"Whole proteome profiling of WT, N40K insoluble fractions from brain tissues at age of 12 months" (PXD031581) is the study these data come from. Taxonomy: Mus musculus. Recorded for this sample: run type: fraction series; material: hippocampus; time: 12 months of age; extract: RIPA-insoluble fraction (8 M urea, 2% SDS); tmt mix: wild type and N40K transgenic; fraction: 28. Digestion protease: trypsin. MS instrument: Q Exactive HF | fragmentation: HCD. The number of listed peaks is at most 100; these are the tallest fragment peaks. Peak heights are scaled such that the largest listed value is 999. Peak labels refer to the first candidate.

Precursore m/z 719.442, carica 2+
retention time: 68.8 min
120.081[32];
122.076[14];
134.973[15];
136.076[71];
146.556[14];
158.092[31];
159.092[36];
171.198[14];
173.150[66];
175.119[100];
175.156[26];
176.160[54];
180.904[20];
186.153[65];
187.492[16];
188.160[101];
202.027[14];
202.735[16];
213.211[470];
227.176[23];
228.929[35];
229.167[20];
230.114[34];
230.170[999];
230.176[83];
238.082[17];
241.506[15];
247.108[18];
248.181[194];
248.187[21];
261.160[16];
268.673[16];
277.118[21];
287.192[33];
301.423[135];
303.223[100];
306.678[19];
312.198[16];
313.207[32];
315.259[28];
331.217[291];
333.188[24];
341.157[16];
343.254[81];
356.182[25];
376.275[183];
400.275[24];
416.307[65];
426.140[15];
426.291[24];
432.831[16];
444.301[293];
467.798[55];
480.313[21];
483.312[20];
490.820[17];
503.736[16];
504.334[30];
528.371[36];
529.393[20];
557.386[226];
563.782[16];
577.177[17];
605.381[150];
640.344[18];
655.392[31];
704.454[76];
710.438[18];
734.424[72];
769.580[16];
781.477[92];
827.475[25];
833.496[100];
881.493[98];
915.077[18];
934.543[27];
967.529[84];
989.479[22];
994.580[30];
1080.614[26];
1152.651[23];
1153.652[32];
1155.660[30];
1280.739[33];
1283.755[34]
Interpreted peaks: 120.081: imm F | 230.170: whole tag | 303.223: a1 | 331.217: b1 | 376.275: y1 | 416.307: a2 | 426.291: b2-H2O | 444.301: b2 | 504.334: y2 | 529.393: a3 | 557.386: b3 | 605.381: y3 | 704.454: b4 | 710.438: p-H2O^2 | 734.424: y4 | 833.496: b5 | 881.493: y5 | 934.543: b6 | 994.580: y6
Best hit: (tmt)-TLLFETQK(tmt)
Probability correct: 0.99
Molecular formula: C61[13C]8H114N12[15N]2O18 | Calculated mass: 1436.8645 Da | Intensity explained: 50% | Bond coverage: 7 of 7 | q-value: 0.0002 | Protein match: DENN domain containing 4A (Dennd4a, E9Q8V6) | Organism: Mus musculus | Precursor neutral mass: 1436.869 Da | Order not shown by the fragments: none